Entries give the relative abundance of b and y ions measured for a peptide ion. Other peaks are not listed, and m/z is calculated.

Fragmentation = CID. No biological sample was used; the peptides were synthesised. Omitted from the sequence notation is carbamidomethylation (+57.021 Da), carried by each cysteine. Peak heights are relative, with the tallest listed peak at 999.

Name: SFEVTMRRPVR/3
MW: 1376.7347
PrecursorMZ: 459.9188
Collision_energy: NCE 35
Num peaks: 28
137.60 1 y2²⁺
175.12 134 y1
186.12 20 y3²⁺
235.11 244 b2
264.17 49 y4²⁺
274.19 47 y2
342.22 21 y5²⁺
364.15 93 b3
371.24 223 y3
407.75 37 y6²⁺
426.21 16 b7²⁺
458.27 1 y7²⁺
463.22 4 b4
504.26 195 b8²⁺
507.80 214 y8²⁺
527.34 37 y4
552.78 41 b9²⁺
564.27 999 b5
572.32 951 y9²⁺
602.32 221 b10²⁺
645.86 97 y10²⁺
683.44 1 y5
695.31 4 b6
814.48 2 y6
851.41 20 b7
915.53 1 y7
1007.51 1 b8
1104.56 5 b9

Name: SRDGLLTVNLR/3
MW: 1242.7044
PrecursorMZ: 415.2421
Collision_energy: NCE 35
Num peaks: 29
144.61 4 y2²⁺
175.12 26 y1
180.09 1 b3²⁺
244.14 10 b2
251.16 291 y4²⁺
265.14 33 b5²⁺
288.20 85 y2
301.68 999 y5²⁺
321.68 765 b6²⁺
358.23 475 y6²⁺
359.17 40 b3
372.21 515 b7²⁺
402.25 990 y3
414.77 2 y7²⁺
416.19 3 b4
421.74 70 b8²⁺
443.28 1 y8²⁺
478.76 62 b9²⁺
500.79 6 y9²⁺
501.31 601 y4
529.27 341 b5
535.30 40 b10²⁺
578.84 3 y10²⁺
602.36 807 y5
642.36 526 b6
715.45 25 y6
743.40 109 b7
842.47 4 b8
956.52 1 b9

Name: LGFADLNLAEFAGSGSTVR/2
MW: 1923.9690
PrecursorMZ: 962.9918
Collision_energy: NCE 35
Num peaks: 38
274.19 11 y2
318.18 17 b3
375.24 49 y3
389.22 46 b4
441.23 14 y9²⁺
462.27 77 y4
504.25 72 b5
519.29 215 y5
541.27 6 y11²⁺
606.32 241 y6
617.33 116 b6
654.83 15 y13²⁺
663.34 892 y7
711.37 15 y14²⁺
731.37 102 b7
734.38 626 y8
804.40 50 y16²⁺
844.46 219 b8
877.94 34 y17²⁺
881.45 773 y9
906.45 39 y18²⁺
915.49 195 b9
1010.49 717 y10
1044.54 203 b10
1081.53 999 y11
1191.60 181 b11
1194.61 295 y12
1262.64 247 b12
1308.65 447 y13
1319.66 76 b13
1406.70 95 b14
1421.74 150 y14
1463.72 36 b15
1536.77 117 y15
1550.75 28 b16
1607.80 14 y16
1651.80 21 b17
1750.86 33 b18

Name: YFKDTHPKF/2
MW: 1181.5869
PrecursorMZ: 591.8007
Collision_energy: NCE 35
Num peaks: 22
166.09 1 y1
294.18 64 y2
311.14 83 b2
315.17 2 y5²⁺
328.16 3 b5²⁺
391.23 643 y3
396.69 8 b6²⁺
436.73 323 y7²⁺
439.23 37 b3
445.21 22 b7²⁺
509.26 999 b8²⁺
510.27 266 y8²⁺
528.29 32 y4
554.26 288 b4
629.34 275 y5
655.31 38 b5
744.37 298 y6
792.37 949 b6
872.46 449 y7
889.42 38 b7
1017.52 10 b8
1019.53 20 y8

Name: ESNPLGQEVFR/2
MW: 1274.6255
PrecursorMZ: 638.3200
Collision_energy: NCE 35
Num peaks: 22
217.08 17 b2
322.19 327 y2
331.12 65 b3
368.19 2 y6²⁺
421.26 174 y3
424.73 8 y7²⁺
428.18 24 b4
473.26 803 y8²⁺
530.28 372 y9²⁺
541.26 98 b5
550.30 456 y4
573.80 25 y10²⁺
598.28 36 b6
678.36 228 y5
726.34 49 b7
735.38 999 y6
848.46 90 y7
855.38 21 b8
945.52 547 y8
954.45 64 b9
1059.56 33 y9
1101.52 44 b10

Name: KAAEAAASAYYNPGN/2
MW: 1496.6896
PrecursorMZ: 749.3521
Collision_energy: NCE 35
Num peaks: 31
271.18 11 b3
287.14 376 y3
307.17 1 b7²⁺
386.20 2 b9²⁺
400.22 15 b4
401.18 132 y4
467.74 5 b10²⁺
471.26 30 b5
542.29 82 b6
549.27 7 b11²⁺
564.24 81 y5
606.29 36 b12²⁺
613.33 198 b7
654.81 41 b13²⁺
683.33 116 b14²⁺
700.36 136 b8
727.30 192 y6
771.40 267 b9
798.34 66 y7
885.37 130 y8
934.46 233 b10
956.41 67 y9
1027.45 31 y10
1097.53 344 b11
1098.49 167 y11
1211.57 999 b12
1227.53 10 y12
1298.56 5 y13
1308.62 1 b13
1365.64 5 b14
1369.60 1 y14

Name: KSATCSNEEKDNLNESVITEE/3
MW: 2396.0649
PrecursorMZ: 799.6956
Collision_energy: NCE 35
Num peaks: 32
277.10 19 y2
287.17 1 b3
318.14 4 b6²⁺
378.15 102 y3
388.22 14 b4
491.23 86 y4
548.25 3 b5
568.26 9 b10²⁺
590.30 28 y5
625.77 22 b11²⁺
677.34 49 y6
682.79 17 b12²⁺
695.84 51 y12²⁺
739.33 187 b13²⁺
749.32 10 b7
760.36 26 y13²⁺
860.88 177 b15²⁺
878.37 11 b8
904.39 55 b16²⁺
920.42 61 y8
925.42 5 y16²⁺
953.93 581 b17²⁺
1005.43 278 y17²⁺
1007.41 35 b9
1010.47 999 b18²⁺
1033.50 27 y9
1060.99 402 b19²⁺
1125.51 451 b20²⁺
1135.50 27 b10
1147.55 9 y10
1250.53 5 b11
1262.57 1 y11

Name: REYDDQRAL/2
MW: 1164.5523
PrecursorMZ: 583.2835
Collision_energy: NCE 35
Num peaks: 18
203.14 5 y2
244.15 1 y4²⁺
286.15 16 b2
359.18 7 y6²⁺
359.24 7 y3
404.17 3 b6²⁺
449.21 13 b3
482.22 111 b7²⁺
487.30 999 y4
505.23 4 y8²⁺
517.74 56 b8²⁺
564.24 291 b4
602.33 169 y5
679.27 928 b5
717.35 7 y6
807.33 16 b6
880.42 20 y7
1009.46 19 y8